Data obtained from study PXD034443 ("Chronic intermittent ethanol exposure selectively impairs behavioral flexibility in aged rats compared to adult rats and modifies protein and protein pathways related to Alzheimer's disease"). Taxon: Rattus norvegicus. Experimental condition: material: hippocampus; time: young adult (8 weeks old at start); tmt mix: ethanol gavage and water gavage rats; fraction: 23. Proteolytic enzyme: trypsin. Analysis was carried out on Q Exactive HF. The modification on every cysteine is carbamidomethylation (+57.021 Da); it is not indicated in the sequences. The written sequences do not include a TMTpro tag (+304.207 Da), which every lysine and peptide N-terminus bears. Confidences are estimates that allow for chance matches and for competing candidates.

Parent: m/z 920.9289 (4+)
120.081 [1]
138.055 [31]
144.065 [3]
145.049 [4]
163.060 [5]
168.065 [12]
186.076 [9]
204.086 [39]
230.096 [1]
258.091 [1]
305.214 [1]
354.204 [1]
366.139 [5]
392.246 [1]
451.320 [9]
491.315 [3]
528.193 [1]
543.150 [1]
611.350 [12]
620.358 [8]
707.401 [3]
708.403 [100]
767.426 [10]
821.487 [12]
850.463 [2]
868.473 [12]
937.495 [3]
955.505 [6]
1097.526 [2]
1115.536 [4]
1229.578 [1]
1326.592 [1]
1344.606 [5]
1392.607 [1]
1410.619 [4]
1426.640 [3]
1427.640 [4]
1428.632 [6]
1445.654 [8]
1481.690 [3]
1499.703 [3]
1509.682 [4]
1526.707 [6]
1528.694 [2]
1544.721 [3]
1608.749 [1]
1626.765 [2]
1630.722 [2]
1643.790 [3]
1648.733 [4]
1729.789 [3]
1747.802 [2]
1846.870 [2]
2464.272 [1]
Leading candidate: unidentified
Neutral mass: 3679.686 Da